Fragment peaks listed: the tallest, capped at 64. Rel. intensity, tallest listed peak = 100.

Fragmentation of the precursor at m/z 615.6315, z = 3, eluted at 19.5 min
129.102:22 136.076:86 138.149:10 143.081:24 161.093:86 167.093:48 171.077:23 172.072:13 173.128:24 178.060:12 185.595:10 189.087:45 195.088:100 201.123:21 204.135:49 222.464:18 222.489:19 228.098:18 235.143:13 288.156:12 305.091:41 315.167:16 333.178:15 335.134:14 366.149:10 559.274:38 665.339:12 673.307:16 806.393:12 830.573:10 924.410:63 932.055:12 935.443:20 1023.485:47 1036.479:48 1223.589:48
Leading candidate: TSGNYVTVVGH[+57.0215]NPEEGK - 75%
Neutral mass: 1843.873 Da
Marked peaks:
y1-18 129.102
imm. Y 136.076
a2 161.093
y3^2 167.093
b2-18 171.077
int(GN) 172.072
int(VT-28) 173.128
b2 189.087
int(VT) 201.123
y2 204.135
b3-18 228.098
y3-18 315.167
y3 333.178
int(GNY) 335.134
y5 559.274
y6 673.307
y8 924.410
y9 1023.485
y11 1223.589

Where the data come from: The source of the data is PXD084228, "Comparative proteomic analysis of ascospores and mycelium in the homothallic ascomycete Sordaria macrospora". The analysed material came from Sordaria macrospora. Recorded for this sample: genotype: wild type; medium: SWG medium. Cleaved with trypsin. MS2 spectra: HCD, acquired on Q Exactive HF.